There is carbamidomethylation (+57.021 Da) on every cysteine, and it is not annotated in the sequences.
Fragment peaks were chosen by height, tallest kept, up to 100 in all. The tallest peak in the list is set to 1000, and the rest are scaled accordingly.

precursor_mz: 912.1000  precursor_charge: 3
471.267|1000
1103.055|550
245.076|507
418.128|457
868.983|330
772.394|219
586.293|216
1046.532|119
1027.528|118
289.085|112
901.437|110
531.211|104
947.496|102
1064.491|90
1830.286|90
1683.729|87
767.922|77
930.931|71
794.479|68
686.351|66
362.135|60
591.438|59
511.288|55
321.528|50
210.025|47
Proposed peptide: [+42.0106]-MDELPVLNSLCKDLYESVDPQAR (high)
Mods: acetylation on the N-terminus; Precursor error: -7.6 ppm; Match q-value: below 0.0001; From protein: Exportin-7 (xpo-7, Q18476); Order not shown by the fragments: M1-D2, P5-L14, S17-V18, P20-R23
Annotation: 471.267 y4, 586.293 y5, 772.394 y7, 901.437 y8, 1064.491 y9, 289.085 b2, 418.128 b3, 531.211 b4, 245.076 int. DE, 511.288 int. PVLNS

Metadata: Organism of origin: Caenorhabditis elegans. Sample details: material: whole worms; extract: tryptic digest of worm lysate. Peptides were generated by digestion with trypsin. The spectra were recorded on Q Exactive.